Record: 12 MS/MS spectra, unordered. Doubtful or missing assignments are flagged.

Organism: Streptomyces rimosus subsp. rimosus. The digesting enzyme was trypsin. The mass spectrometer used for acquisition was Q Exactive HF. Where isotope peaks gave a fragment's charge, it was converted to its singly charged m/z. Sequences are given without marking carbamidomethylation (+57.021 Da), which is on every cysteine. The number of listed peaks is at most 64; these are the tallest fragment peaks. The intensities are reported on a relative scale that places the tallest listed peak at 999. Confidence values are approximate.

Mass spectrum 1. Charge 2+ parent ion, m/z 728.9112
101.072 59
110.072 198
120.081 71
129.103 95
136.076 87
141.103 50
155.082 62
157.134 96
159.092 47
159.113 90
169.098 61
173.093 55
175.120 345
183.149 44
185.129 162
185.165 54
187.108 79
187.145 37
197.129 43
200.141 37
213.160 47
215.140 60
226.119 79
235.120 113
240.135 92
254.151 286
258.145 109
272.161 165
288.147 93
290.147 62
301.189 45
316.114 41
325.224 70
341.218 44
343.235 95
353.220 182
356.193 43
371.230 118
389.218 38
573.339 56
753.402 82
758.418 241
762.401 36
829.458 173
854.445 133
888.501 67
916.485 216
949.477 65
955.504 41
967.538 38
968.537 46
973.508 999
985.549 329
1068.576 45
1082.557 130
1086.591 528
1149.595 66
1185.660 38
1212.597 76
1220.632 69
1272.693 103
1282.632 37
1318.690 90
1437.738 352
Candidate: IASVLGSAGQALVDR (confidence 0.99)
PTMs: none; Bonds covered: 11 of 14; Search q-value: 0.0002
Assignments:
101.072 59 imm Q
110.072 198 n/a
120.081 71 n/a
129.103 95 n/a
136.076 87 n/a
141.103 50 n/a
155.082 62 n/a
157.134 96 a2
159.092 47 n/a
159.113 90 int SV-CO
169.098 61 int SV-H2O
173.093 55 n/a
175.120 345 y1
183.149 44 n/a
185.129 162 b2
185.165 54 int VL-CO
187.108 79 int SV
187.145 37 n/a
197.129 43 n/a
200.141 37 n/a
213.160 47 int VL
215.140 60 n/a
226.119 79 n/a
235.120 113 n/a
240.135 92 int ASV-H2O
254.151 286 b3-H2O
258.145 109 int ASV
272.161 165 b3
288.147 93 n/a
290.147 62 y2
301.189 45 n/a
316.114 41 n/a
325.224 70 n/a
341.218 44 n/a
343.235 95 a4
353.220 182 b4-H2O
356.193 43 n/a
371.230 118 b4
389.218 38 y3
573.339 56 y5
753.402 82 n/a
758.418 241 y7
762.401 36 n/a
829.458 173 y8
854.445 133 n/a
888.501 67 n/a
916.485 216 y9
949.477 65 n/a
955.504 41 n/a
967.538 38 n/a
968.537 46 n/a
973.508 999 y10
985.549 329 n/a
1068.576 45 y11-H2O
1082.557 130 n/a
1086.591 528 y11
1149.595 66 n/a
1185.660 38 y12
1212.597 76 n/a
1220.632 69 n/a
1272.693 103 y13
1282.632 37 n/a
1318.690 90 n/a
1437.738 352 n/a

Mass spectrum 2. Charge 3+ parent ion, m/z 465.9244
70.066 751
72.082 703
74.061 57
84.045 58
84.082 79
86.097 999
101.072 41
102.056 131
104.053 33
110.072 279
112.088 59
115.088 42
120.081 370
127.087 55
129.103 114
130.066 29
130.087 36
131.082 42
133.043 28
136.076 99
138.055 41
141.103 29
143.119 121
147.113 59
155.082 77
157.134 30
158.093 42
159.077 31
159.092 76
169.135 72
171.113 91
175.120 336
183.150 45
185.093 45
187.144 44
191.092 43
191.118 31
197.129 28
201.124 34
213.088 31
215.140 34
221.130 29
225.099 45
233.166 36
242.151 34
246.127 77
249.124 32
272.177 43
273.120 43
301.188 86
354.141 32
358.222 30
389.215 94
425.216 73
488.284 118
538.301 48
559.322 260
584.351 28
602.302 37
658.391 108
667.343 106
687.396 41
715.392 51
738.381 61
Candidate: HSTVLEAVAVVDR (confidence 0.99)
PTMs: none; Bonds covered: 9 of 12; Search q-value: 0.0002
Assignments:
70.066 751 n/a
72.082 703 imm V
74.061 57 imm T
84.045 58 imm E-H2O
84.082 79 n/a
86.097 999 imm L/I
101.072 41 n/a
102.056 131 imm E
104.053 33 n/a
110.072 279 imm H
112.088 59 imm R-NH3
115.088 42 n/a
120.081 370 n/a
127.087 55 n/a
129.103 114 n/a
130.066 29 n/a
130.087 36 n/a
131.082 42 n/a
133.043 28 n/a
136.076 99 n/a
138.055 41 n/a
141.103 29 n/a
143.119 121 int AV-CO
147.113 59 n/a
155.082 77 n/a
157.134 30 n/a
158.093 42 y1-NH3
159.077 31 n/a
159.092 76 n/a
169.135 72 n/a
171.113 91 int AV
175.120 336 y1
183.150 45 n/a
185.093 45 n/a
187.144 44 n/a
191.092 43 n/a
191.118 31 n/a
197.129 28 n/a
201.124 34 int TV
213.088 31 n/a
215.140 34 n/a
221.130 29 n/a
225.099 45 b2
233.166 36 n/a
242.151 34 int AVA
246.127 77 n/a
249.124 32 n/a
272.177 43 n/a
273.120 43 y2-NH3
301.188 86 n/a
354.141 32 n/a
358.222 30 n/a
389.215 94 y3
425.216 73 b4
488.284 118 y4
538.301 48 b5
559.322 260 y5
584.351 28 n/a
602.302 37 n/a
658.391 108 y6
667.343 106 b6
687.396 41 n/a
715.392 51 n/a
738.381 61 b7

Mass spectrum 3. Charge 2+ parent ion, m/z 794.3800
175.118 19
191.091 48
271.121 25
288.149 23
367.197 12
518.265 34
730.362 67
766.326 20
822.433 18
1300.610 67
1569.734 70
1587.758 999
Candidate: MRPHEDTTGTLSSR (confidence 0.60); else another sequence or form (confidence 0.40)
Assignments:
175.118 19 y1
191.091 48 n/a
271.121 25 b2-NH3
288.149 23 b2
367.197 12 n/a
518.265 34 n/a
730.362 67 n/a
766.326 20 b6
822.433 18 y8
1300.610 67 y12
1569.734 70 n/a
1587.758 999 prec

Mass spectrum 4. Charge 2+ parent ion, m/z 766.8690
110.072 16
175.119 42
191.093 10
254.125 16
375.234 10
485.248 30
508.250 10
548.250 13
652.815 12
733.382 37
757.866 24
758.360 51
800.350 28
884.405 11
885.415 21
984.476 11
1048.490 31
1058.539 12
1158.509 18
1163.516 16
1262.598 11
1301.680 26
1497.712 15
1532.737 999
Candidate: NRVDAEDSAAELSR (confidence 0.90)
PTMs: none; Bonds covered: 6 of 13; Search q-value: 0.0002
Assignments:
110.072 16 n/a
175.119 42 y1
191.093 10 n/a
254.125 16 b2-NH3
375.234 10 y3
485.248 30 b4
508.250 10 n/a
548.250 13 n/a
652.815 12 n/a
733.382 37 y7
757.866 24 prec-H2O^2
758.360 51 prec-NH3^2
800.350 28 b7
884.405 11 n/a
885.415 21 n/a
984.476 11 n/a
1048.490 31 y10
1058.539 12 n/a
1158.509 18 b11
1163.516 16 y11
1262.598 11 y12
1301.680 26 n/a
1497.712 15 n/a
1532.737 999 prec

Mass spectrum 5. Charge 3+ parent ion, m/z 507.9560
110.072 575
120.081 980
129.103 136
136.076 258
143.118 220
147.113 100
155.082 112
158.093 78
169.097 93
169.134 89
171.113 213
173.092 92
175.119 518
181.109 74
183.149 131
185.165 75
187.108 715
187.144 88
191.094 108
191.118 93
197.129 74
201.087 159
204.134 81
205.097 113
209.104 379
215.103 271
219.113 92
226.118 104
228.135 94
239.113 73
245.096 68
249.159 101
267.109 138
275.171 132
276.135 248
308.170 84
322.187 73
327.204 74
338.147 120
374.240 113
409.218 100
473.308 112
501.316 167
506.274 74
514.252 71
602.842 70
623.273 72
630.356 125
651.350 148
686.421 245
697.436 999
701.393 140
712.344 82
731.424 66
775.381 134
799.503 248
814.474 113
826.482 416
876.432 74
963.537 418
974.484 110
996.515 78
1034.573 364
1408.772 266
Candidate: IGFAVAHEPVAAALR (confidence 0.99)
PTMs: none; Bonds covered: 9 of 14; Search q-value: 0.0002
Assignments:
110.072 575 imm H
120.081 980 imm F
129.103 136 n/a
136.076 258 n/a
143.118 220 a2
147.113 100 n/a
155.082 112 n/a
158.093 78 y1-NH3
169.097 93 n/a
169.134 89 int PV-CO
171.113 213 b2
173.092 92 n/a
175.119 518 y1
181.109 74 int AH-CO
183.149 131 n/a
185.165 75 n/a
187.108 715 n/a
187.144 88 n/a
191.094 108 n/a
191.118 93 int FA-CO
197.129 74 int PV
201.087 159 n/a
204.134 81 n/a
205.097 113 int GF
209.104 379 int AH
215.103 271 n/a
219.113 92 int FA
226.118 104 n/a
228.135 94 n/a
239.113 73 int HE-CO
245.096 68 n/a
249.159 101 n/a
267.109 138 int HE
275.171 132 n/a
276.135 248 int GFA
308.170 84 int VAH
322.187 73 n/a
327.204 74 int AAAL
338.147 120 int AHE
374.240 113 n/a
409.218 100 n/a
473.308 112 n/a
501.316 167 y5
506.274 74 n/a
514.252 71 n/a
602.842 70 y12^2
623.273 72 n/a
630.356 125 n/a
651.350 148 n/a
686.421 245 n/a
697.436 999 y7
701.393 140 n/a
712.344 82 n/a
731.424 66 n/a
775.381 134 n/a
799.503 248 n/a
814.474 113 n/a
826.482 416 y8
876.432 74 n/a
963.537 418 y9
974.484 110 n/a
996.515 78 n/a
1034.573 364 y10
1408.772 266 y14

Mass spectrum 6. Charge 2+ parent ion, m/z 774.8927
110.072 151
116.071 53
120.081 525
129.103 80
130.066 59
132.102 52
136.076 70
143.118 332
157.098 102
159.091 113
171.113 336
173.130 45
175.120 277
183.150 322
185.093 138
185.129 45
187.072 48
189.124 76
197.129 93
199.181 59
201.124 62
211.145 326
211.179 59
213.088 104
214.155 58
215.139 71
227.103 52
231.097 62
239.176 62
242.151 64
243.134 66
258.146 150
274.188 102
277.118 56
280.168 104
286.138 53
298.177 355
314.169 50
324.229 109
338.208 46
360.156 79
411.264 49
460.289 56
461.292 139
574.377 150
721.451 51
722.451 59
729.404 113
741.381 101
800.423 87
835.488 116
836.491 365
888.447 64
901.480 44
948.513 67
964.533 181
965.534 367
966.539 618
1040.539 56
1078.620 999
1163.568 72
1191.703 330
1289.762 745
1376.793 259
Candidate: QILEAGEFETEIGL (confidence 0.90)
PTMs: none; Bonds covered: 5 of 13; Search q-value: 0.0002
Assignments:
110.072 151 n/a
116.071 53 n/a
120.081 525 imm F
129.103 80 n/a
130.066 59 n/a
132.102 52 y1
136.076 70 n/a
143.118 332 n/a
157.098 102 n/a
159.091 113 n/a
171.113 336 y2-H2O
173.130 45 n/a
175.120 277 n/a
183.150 322 n/a
185.093 138 n/a
185.129 45 n/a
187.072 48 n/a
189.124 76 y2
197.129 93 n/a
199.181 59 n/a
201.124 62 n/a
211.145 326 n/a
211.179 59 n/a
213.088 104 n/a
214.155 58 a2
215.139 71 n/a
227.103 52 n/a
231.097 62 n/a
239.176 62 n/a
242.151 64 b2
243.134 66 n/a
258.146 150 n/a
274.188 102 n/a
277.118 56 n/a
280.168 104 n/a
286.138 53 n/a
298.177 355 n/a
314.169 50 n/a
324.229 109 n/a
338.208 46 b3-NH3
360.156 79 n/a
411.264 49 n/a
460.289 56 n/a
461.292 139 n/a
574.377 150 n/a
721.451 51 n/a
722.451 59 n/a
729.404 113 n/a
741.381 101 b7
800.423 87 n/a
835.488 116 n/a
836.491 365 n/a
888.447 64 b8
901.480 44 n/a
948.513 67 n/a
964.533 181 n/a
965.534 367 n/a
966.539 618 n/a
1040.539 56 n/a
1078.620 999 n/a
1163.568 72 n/a
1191.703 330 n/a
1289.762 745 n/a
1376.793 259 n/a

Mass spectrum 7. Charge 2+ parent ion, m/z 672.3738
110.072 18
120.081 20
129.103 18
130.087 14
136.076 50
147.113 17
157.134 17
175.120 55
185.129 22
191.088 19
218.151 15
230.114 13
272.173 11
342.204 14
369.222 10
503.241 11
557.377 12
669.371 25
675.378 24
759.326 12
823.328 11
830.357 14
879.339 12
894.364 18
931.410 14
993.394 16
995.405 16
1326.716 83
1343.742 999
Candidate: RGVLQDTTGIQR (confidence 0.60); else another sequence or form (confidence 0.40)
Assignments:
110.072 18 n/a
120.081 20 n/a
129.103 18 n/a
130.087 14 n/a
136.076 50 n/a
147.113 17 n/a
157.134 17 n/a
175.120 55 y1
185.129 22 n/a
191.088 19 n/a
218.151 15 n/a
230.114 13 n/a
272.173 11 n/a
342.204 14 n/a
369.222 10 n/a
503.241 11 n/a
557.377 12 n/a
669.371 25 b6
675.378 24 y6
759.326 12 n/a
823.328 11 n/a
830.357 14 n/a
879.339 12 n/a
894.364 18 n/a
931.410 14 n/a
993.394 16 n/a
995.405 16 n/a
1326.716 83 n/a
1343.742 999 prec

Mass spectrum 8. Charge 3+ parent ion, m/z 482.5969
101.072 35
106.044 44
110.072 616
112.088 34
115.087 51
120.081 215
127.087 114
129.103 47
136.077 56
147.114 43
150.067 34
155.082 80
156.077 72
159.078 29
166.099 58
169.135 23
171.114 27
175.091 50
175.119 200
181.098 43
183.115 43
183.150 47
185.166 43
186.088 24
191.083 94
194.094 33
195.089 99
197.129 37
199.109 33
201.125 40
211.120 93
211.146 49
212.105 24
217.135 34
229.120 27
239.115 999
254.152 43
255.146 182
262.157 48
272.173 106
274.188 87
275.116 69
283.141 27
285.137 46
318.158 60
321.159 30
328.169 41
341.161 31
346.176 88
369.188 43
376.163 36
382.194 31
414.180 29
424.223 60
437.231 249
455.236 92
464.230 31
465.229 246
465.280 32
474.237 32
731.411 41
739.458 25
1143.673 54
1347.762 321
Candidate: AMISALQASAIDVR (confidence 0.90)
PTMs: none; Bonds covered: 4 of 13; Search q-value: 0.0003
Assignments:
101.072 35 imm Q
106.044 44 n/a
110.072 616 n/a
112.088 34 imm R-NH3
115.087 51 n/a
120.081 215 n/a
127.087 114 n/a
129.103 47 n/a
136.077 56 n/a
147.114 43 n/a
150.067 34 n/a
155.082 80 n/a
156.077 72 n/a
159.078 29 n/a
166.099 58 n/a
169.135 23 n/a
171.114 27 n/a
175.091 50 a2
175.119 200 y1
181.098 43 n/a
183.115 43 n/a
183.150 47 n/a
185.166 43 n/a
186.088 24 n/a
191.083 94 n/a
194.094 33 n/a
195.089 99 n/a
197.129 37 n/a
199.109 33 n/a
201.125 40 n/a
211.120 93 n/a
211.146 49 n/a
212.105 24 n/a
217.135 34 n/a
229.120 27 n/a
239.115 999 n/a
254.152 43 n/a
255.146 182 n/a
262.157 48 n/a
272.173 106 n/a
274.188 87 y2
275.116 69 n/a
283.141 27 n/a
285.137 46 n/a
318.158 60 n/a
321.159 30 n/a
328.169 41 n/a
341.161 31 n/a
346.176 88 n/a
369.188 43 n/a
376.163 36 n/a
382.194 31 n/a
414.180 29 n/a
424.223 60 n/a
437.231 249 n/a
455.236 92 n/a
464.230 31 n/a
465.229 246 n/a
465.280 32 n/a
474.237 32 b5
731.411 41 y7
739.458 25 n/a
1143.673 54 n/a
1347.762 321 n/a

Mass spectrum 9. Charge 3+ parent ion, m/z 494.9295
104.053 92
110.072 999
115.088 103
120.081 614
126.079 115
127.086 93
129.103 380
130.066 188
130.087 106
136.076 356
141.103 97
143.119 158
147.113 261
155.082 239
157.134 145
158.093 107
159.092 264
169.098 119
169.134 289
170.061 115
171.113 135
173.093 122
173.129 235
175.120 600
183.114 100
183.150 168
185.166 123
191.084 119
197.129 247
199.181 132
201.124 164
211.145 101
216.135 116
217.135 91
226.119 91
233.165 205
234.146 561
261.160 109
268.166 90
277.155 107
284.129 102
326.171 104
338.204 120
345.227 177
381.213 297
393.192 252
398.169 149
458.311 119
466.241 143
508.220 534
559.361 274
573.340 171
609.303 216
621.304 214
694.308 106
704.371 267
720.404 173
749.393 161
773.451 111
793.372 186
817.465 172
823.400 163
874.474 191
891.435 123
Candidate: LDHLVGNLLDMSR (confidence 0.90)
PTMs: none; Bonds covered: 5 of 12; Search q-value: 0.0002
Assignments:
104.053 92 imm M
110.072 999 imm H
115.088 103 n/a
120.081 614 n/a
126.079 115 n/a
127.086 93 n/a
129.103 380 n/a
130.066 188 n/a
130.087 106 n/a
136.076 356 n/a
141.103 97 n/a
143.119 158 n/a
147.113 261 n/a
155.082 239 n/a
157.134 145 n/a
158.093 107 y1-NH3
159.092 264 n/a
169.098 119 n/a
169.134 289 n/a
170.061 115 n/a
171.113 135 n/a
173.093 122 n/a
173.129 235 n/a
175.120 600 y1
183.114 100 n/a
183.150 168 n/a
185.166 123 n/a
191.084 119 n/a
197.129 247 n/a
199.181 132 n/a
201.124 164 a2
211.145 101 n/a
216.135 116 n/a
217.135 91 n/a
226.119 91 n/a
233.165 205 n/a
234.146 561 n/a
261.160 109 n/a
268.166 90 n/a
277.155 107 n/a
284.129 102 n/a
326.171 104 n/a
338.204 120 n/a
345.227 177 n/a
381.213 297 n/a
393.192 252 y3
398.169 149 n/a
458.311 119 n/a
466.241 143 n/a
508.220 534 y4
559.361 274 n/a
573.340 171 n/a
609.303 216 n/a
621.304 214 y5
694.308 106 n/a
704.371 267 n/a
720.404 173 n/a
749.393 161 b7
773.451 111 n/a
793.372 186 n/a
817.465 172 n/a
823.400 163 n/a
874.474 191 n/a
891.435 123 n/a

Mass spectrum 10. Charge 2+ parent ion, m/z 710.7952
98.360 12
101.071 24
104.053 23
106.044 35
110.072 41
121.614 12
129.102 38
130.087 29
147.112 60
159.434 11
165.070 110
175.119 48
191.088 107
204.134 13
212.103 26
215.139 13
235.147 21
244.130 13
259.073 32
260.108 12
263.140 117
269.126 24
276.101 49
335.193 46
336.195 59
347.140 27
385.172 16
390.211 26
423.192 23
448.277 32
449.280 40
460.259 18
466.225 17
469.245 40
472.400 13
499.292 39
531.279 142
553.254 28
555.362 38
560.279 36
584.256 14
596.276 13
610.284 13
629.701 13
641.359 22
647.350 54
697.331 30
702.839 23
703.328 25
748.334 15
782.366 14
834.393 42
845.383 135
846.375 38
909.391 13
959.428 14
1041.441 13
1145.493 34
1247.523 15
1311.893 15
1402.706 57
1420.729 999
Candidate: M(+15.99)QADNPGCPTADK (confidence 0.99)
PTMs: oxidation on M1; Bonds covered: 7 of 12; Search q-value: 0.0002
Assignments:
98.360 12 n/a
101.071 24 imm Q
104.053 23 imm M
106.044 35 n/a
110.072 41 n/a
121.614 12 n/a
129.102 38 y1-H2O
130.087 29 y1-NH3
147.112 60 y1
159.434 11 n/a
165.070 110 n/a
175.119 48 n/a
191.088 107 n/a
204.134 13 n/a
212.103 26 b2-CH4SO
215.139 13 n/a
235.147 21 n/a
244.130 13 y2-H2O
259.073 32 b2-NH3
260.108 12 n/a
263.140 117 n/a
269.126 24 n/a
276.101 49 b2
335.193 46 n/a
336.195 59 n/a
347.140 27 b3
385.172 16 n/a
390.211 26 n/a
423.192 23 y8^2
448.277 32 n/a
449.280 40 n/a
460.259 18 n/a
466.225 17 n/a
469.245 40 n/a
472.400 13 n/a
499.292 39 n/a
531.279 142 y5
553.254 28 n/a
555.362 38 n/a
560.279 36 n/a
584.256 14 n/a
596.276 13 n/a
610.284 13 n/a
629.701 13 n/a
641.359 22 n/a
647.350 54 n/a
697.331 30 n/a
702.839 23 n/a
703.328 25 n/a
748.334 15 y7
782.366 14 n/a
834.393 42 n/a
845.383 135 y8
846.375 38 n/a
909.391 13 n/a
959.428 14 y9
1041.441 13 n/a
1145.493 34 y11
1247.523 15 n/a
1311.893 15 n/a
1402.706 57 n/a
1420.729 999 n/a

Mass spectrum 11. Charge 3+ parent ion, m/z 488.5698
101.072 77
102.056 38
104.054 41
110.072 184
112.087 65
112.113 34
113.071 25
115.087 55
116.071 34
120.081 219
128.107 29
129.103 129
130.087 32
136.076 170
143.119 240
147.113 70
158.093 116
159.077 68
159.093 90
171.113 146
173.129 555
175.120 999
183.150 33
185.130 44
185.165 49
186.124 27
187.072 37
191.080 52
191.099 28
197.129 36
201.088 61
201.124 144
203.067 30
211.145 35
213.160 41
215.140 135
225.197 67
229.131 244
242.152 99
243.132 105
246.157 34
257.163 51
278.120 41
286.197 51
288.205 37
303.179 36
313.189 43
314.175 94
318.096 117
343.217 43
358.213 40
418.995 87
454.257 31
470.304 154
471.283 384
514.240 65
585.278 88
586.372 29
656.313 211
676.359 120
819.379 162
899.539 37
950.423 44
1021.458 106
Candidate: TVLEAMYAASHDR (confidence 0.99)
PTMs: none; Bonds covered: 8 of 12; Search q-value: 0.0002
Assignments:
101.072 77 n/a
102.056 38 imm E
104.054 41 imm M
110.072 184 imm H
112.087 65 imm R-NH3
112.113 34 n/a
113.071 25 n/a
115.087 55 n/a
116.071 34 n/a
120.081 219 n/a
128.107 29 n/a
129.103 129 n/a
130.087 32 n/a
136.076 170 imm Y
143.119 240 n/a
147.113 70 n/a
158.093 116 y1-NH3
159.077 68 int AS
159.093 90 n/a
171.113 146 n/a
173.129 555 a2
175.120 999 y1
183.150 33 n/a
185.130 44 n/a
185.165 49 int VL-CO
186.124 27 n/a
187.072 37 n/a
191.080 52 n/a
191.099 28 n/a
197.129 36 n/a
201.088 61 int EA
201.124 144 b2
203.067 30 n/a
211.145 35 n/a
213.160 41 int VL
215.140 135 n/a
225.197 67 n/a
229.131 244 n/a
242.152 99 n/a
243.132 105 n/a
246.157 34 n/a
257.163 51 n/a
278.120 41 n/a
286.197 51 n/a
288.205 37 n/a
303.179 36 n/a
313.189 43 n/a
314.175 94 int LEA
318.096 117 n/a
343.217 43 n/a
358.213 40 n/a
418.995 87 n/a
454.257 31 n/a
470.304 154 n/a
471.283 384 n/a
514.240 65 y4
585.278 88 y5
586.372 29 n/a
656.313 211 y6
676.359 120 n/a
819.379 162 y7
899.539 37 n/a
950.423 44 y8
1021.458 106 y9

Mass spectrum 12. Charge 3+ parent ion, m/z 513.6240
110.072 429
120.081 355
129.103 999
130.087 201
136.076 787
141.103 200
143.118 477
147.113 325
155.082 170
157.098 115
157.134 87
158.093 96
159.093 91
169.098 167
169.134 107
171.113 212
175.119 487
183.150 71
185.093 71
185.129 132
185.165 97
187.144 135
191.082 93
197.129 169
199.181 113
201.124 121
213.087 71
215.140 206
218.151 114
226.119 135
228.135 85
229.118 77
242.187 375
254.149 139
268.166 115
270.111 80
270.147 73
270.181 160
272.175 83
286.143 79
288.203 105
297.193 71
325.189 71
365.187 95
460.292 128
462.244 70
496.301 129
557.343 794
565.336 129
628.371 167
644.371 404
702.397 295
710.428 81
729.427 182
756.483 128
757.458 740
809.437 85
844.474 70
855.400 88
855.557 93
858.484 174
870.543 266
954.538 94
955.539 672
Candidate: YGVTILYTAPTAIR (confidence 0.90)
PTMs: none; Bonds covered: 6 of 13; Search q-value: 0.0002
Assignments:
110.072 429 n/a
120.081 355 n/a
129.103 999 n/a
130.087 201 n/a
136.076 787 imm Y
141.103 200 n/a
143.118 477 n/a
147.113 325 n/a
155.082 170 n/a
157.098 115 n/a
157.134 87 n/a
158.093 96 y1-NH3
159.093 91 n/a
169.098 167 n/a
169.134 107 n/a
171.113 212 n/a
175.119 487 y1
183.150 71 n/a
185.093 71 n/a
185.129 132 n/a
185.165 97 n/a
187.144 135 n/a
191.082 93 n/a
197.129 169 n/a
199.181 113 n/a
201.124 121 n/a
213.087 71 n/a
215.140 206 n/a
218.151 114 n/a
226.119 135 n/a
228.135 85 n/a
229.118 77 n/a
242.187 375 n/a
254.149 139 n/a
268.166 115 n/a
270.111 80 n/a
270.147 73 int TAP
270.181 160 n/a
272.175 83 n/a
286.143 79 n/a
288.203 105 y2
297.193 71 n/a
325.189 71 n/a
365.187 95 n/a
460.292 128 y4
462.244 70 n/a
496.301 129 n/a
557.343 794 y5
565.336 129 n/a
628.371 167 y6
644.371 404 n/a
702.397 295 n/a
710.428 81 n/a
729.427 182 y7
756.483 128 n/a
757.458 740 n/a
809.437 85 n/a
844.474 70 n/a
855.400 88 n/a
855.557 93 n/a
858.484 174 n/a
870.543 266 n/a
954.538 94 n/a
955.539 672 n/a